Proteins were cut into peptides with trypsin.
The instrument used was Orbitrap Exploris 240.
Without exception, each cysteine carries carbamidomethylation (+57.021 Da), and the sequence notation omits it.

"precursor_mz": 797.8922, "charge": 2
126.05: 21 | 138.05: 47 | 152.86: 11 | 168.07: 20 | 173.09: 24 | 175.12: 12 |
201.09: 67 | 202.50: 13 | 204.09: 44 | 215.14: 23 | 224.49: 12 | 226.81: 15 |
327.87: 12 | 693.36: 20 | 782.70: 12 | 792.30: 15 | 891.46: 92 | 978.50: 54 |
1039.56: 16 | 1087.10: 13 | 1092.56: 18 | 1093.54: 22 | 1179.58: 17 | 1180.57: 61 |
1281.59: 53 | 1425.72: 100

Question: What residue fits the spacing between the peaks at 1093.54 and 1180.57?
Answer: A difference of 87.03 is observed; it matches serine (S), residue mass 87.03.

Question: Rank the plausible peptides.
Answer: AEITSN(+0.98)SPTSFGQVR
Chance of being right: 95%

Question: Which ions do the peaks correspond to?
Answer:
175.12  y1
693.36  y6
891.46  y8
978.50  y9
1093.54  y10
1180.57  y11
1281.59  y12
201.09  b2
173.09  a2
215.14  int. IT

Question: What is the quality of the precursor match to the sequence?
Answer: The calculated m/z is 797.8890, so the error is +4.0 ppm.

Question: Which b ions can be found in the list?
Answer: b2.

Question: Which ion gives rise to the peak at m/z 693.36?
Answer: The ion y6 gives the peak at m/z 693.36; it corresponds to the last 6 residues (SFGQVR), charge 1+.

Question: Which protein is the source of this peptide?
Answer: Dirigent protein (OLEA9_A000981, A0A8S0TDA6), residues 68 to 82 (other genes whose proteins hold it: 4).